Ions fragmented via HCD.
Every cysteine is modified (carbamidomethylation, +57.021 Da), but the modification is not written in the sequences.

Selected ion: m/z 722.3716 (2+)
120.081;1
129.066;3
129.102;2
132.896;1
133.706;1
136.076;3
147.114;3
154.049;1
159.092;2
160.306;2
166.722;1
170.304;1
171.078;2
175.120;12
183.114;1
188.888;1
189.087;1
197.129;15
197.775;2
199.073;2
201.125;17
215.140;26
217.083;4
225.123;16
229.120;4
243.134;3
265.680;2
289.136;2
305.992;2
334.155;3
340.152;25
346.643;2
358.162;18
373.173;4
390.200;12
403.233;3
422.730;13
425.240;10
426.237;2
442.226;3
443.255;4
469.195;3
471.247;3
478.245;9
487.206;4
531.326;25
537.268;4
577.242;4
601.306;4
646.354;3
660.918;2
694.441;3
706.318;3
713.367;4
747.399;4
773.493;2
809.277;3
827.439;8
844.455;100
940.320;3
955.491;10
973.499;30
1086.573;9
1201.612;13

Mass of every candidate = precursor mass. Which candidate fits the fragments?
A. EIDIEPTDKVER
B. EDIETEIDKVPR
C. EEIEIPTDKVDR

Candidate A.

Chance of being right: 99%
Marked peaks:
175.120: y(1)
189.087: int TD-CO
199.073: int TD-H2O
201.125: int ID-CO
215.140: a(2)
217.083: int TD
225.123: b(2)-H2O
229.120: int ID
243.134: b(2)
340.152: b(3)-H2O
358.162: b(3)
403.233: y(3)
422.730: y(7) 2+
471.247: b(4)
478.245: y(8)-H2O 2+
531.326: y(4)
601.306: y(10) 2+
646.354: y(5)
713.367: precursor-H2O 2+
747.399: y(6)
844.455: y(7)
955.491: y(8)-H2O
973.499: y(8)
1086.573: y(9)
1201.612: y(10)